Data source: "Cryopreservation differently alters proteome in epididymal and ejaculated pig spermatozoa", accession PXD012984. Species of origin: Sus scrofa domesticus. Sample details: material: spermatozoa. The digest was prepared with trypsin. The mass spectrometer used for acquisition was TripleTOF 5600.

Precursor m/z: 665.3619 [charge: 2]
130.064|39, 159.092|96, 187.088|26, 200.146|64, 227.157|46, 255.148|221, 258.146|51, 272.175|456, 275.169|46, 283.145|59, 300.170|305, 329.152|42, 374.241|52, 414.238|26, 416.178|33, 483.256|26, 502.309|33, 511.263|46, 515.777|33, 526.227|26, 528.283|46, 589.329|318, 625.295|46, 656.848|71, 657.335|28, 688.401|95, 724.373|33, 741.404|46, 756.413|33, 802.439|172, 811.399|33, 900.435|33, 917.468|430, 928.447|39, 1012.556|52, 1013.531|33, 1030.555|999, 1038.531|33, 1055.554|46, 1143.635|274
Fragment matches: immonium W = 159.092; y2-NH3 = 258.146; a2 = 272.175; y2 = 275.169; b2 = 300.170; y3 = 374.241; DNVS internal = 416.178; y9++ = 515.777; b4 = 528.283; y5 = 589.329; b5-NH3 = 625.295; parent-NH3++ = 656.848; y6 = 688.401; b6-NH3 = 724.373; b6 = 741.404; y7 = 802.439; b7-NH3 = 811.399; y8-NH3 = 900.435; y8 = 917.468; y9-H2O = 1012.556; y9-NH3 = 1013.531; y9 = 1030.555; b9-NH3 = 1038.531; b9 = 1055.554; y10 = 1143.635
Candidate: WLLDNVSQVQK [confident]
Formula: C60H96N16O18; Error: +0.3 ppm; Explained intensity: 84%; Backbone bonds with an ion: 8 of 10; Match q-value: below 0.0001; Observed mass: 1328.709 Da; Order not fixed by the main ion series: S7-Q8, Q10-K11